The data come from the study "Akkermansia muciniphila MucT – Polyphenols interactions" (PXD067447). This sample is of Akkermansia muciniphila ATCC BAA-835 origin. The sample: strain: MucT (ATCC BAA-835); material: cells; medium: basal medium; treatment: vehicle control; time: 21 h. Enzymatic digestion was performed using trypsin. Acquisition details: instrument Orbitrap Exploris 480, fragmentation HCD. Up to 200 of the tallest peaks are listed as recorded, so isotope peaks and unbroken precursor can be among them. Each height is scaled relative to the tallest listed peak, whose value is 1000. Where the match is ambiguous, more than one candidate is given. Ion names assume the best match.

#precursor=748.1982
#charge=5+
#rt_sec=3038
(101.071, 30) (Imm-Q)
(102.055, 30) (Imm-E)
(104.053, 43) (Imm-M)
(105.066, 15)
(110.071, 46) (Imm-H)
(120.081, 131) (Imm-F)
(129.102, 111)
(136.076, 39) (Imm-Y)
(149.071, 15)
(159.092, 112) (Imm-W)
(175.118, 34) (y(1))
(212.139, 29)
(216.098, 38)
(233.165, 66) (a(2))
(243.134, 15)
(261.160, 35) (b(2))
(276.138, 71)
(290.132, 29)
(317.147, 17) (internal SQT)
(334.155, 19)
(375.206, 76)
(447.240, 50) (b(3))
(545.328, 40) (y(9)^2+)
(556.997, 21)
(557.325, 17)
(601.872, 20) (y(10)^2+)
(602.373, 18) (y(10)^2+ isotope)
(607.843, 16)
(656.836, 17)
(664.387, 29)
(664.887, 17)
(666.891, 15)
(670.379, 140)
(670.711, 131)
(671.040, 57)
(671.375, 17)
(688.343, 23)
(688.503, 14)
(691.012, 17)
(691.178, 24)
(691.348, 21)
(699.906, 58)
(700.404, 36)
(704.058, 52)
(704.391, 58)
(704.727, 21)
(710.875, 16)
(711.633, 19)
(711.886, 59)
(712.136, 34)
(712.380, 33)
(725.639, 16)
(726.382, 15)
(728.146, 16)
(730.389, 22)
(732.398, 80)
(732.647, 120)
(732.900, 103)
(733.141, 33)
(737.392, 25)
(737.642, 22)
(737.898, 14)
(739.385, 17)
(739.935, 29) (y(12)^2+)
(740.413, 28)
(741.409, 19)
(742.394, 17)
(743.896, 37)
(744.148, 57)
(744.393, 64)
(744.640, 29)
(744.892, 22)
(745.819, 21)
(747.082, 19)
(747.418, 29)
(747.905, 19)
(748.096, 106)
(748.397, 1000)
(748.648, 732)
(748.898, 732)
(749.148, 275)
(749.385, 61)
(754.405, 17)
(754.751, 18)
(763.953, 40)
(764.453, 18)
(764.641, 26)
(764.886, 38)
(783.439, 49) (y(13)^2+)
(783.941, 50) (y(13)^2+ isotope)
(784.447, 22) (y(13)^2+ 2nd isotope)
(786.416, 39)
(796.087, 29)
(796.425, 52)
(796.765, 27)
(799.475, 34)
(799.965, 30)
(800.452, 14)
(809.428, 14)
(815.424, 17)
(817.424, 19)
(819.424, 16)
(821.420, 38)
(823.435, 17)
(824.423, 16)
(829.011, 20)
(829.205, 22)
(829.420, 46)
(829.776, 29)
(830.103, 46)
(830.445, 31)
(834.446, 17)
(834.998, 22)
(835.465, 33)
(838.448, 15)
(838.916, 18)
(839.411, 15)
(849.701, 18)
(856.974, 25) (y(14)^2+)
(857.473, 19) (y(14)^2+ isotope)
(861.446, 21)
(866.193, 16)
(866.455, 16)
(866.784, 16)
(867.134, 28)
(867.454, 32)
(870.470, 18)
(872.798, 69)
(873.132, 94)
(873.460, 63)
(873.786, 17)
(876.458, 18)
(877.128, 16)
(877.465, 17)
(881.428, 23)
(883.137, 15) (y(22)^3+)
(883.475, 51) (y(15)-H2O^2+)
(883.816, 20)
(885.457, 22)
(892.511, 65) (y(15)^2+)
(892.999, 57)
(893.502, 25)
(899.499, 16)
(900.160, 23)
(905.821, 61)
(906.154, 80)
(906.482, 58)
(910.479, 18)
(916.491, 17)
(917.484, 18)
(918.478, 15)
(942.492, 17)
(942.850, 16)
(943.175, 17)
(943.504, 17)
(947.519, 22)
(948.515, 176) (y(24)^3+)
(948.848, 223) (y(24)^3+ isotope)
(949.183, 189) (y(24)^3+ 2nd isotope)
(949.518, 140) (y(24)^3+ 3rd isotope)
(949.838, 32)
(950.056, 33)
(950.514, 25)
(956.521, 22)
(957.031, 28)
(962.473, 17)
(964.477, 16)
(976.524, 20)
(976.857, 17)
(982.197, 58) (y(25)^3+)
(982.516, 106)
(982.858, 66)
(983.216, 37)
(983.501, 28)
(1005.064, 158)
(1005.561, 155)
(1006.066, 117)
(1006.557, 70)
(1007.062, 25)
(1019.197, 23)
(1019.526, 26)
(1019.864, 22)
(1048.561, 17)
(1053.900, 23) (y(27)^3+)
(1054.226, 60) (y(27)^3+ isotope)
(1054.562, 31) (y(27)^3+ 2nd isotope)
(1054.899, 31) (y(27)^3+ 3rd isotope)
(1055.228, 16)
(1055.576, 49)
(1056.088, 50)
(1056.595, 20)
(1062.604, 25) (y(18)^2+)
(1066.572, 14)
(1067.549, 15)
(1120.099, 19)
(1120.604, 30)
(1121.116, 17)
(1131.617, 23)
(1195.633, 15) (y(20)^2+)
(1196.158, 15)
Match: LFWMSQTPVEQEHIINAFSFELGKVTRPYIR (probable, 90%)
Theoretical neutral mass: 3735.9236 Da | Precursor error: +8.3 ppm | Bonds covered: 15 of 30 | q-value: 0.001 | Source protein: Catalase (Amuc_2070, B2UPA8) | Residues the ladder does not order: L1-F2, S5-Q6, P8-V9, E10-Q11, E12-H13, I14-N16, F20-E21, G23-I30